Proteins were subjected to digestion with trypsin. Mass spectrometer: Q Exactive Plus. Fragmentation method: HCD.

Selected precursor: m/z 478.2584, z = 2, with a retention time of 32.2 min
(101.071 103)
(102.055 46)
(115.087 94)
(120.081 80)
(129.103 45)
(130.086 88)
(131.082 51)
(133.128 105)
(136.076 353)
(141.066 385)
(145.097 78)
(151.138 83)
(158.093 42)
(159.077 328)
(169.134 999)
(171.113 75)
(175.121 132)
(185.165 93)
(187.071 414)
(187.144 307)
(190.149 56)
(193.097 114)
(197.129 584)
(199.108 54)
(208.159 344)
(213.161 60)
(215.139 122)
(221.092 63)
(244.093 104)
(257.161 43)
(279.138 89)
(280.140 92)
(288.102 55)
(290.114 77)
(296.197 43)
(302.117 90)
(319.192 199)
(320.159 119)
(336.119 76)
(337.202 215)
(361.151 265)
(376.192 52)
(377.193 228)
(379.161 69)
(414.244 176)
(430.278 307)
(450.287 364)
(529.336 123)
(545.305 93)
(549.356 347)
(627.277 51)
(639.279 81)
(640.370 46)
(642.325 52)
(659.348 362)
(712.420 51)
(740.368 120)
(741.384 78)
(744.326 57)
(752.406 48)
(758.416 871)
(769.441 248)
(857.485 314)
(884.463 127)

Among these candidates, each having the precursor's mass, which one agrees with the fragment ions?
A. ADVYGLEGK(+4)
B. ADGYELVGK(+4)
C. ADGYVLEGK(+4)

C, which is ADGYVLEGK(+4). b and y ions matched to peaks: 7 for A, 8 for B and 10 for C.

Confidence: secure, 99%
Fragment assignments: 102.055 imm E | 133.128 y1-H2O | 136.076 imm Y | 151.138 y1 | 159.077 a2 | 187.071 b2 | 190.149 y2-H2O | 208.159 y2 | 244.093 b3 | 319.192 y3-H2O | 320.159 GYV internal | 336.119 DGY internal | 337.202 y3 | 450.287 y4 | 549.356 y5 | 712.420 y6 | 769.441 y7 | 884.463 y8